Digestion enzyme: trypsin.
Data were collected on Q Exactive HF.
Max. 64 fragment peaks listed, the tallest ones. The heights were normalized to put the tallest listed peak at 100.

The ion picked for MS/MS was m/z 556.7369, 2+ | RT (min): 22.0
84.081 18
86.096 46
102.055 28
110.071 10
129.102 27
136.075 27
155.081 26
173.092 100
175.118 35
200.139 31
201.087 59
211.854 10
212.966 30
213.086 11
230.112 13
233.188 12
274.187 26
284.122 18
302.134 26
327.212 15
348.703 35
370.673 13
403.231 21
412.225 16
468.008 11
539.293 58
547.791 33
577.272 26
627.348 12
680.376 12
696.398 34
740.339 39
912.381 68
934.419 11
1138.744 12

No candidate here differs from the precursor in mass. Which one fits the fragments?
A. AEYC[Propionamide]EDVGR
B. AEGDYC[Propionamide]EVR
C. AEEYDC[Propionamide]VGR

Result: B, AEGDYC[Propionamide]EVR. Matched b and y ions stand at 3 for A, 8 for B and 3 for C.

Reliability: near certain, 99%
Ions assigned: y1 (175.118), y2 (274.187), y3 (403.231), y4 (577.272), y5 (740.339), y5 2+ (370.673), y7 (912.381), b2 (201.087), a2 (173.092), a3 (230.112), immonium E (102.055), immonium Y (136.075)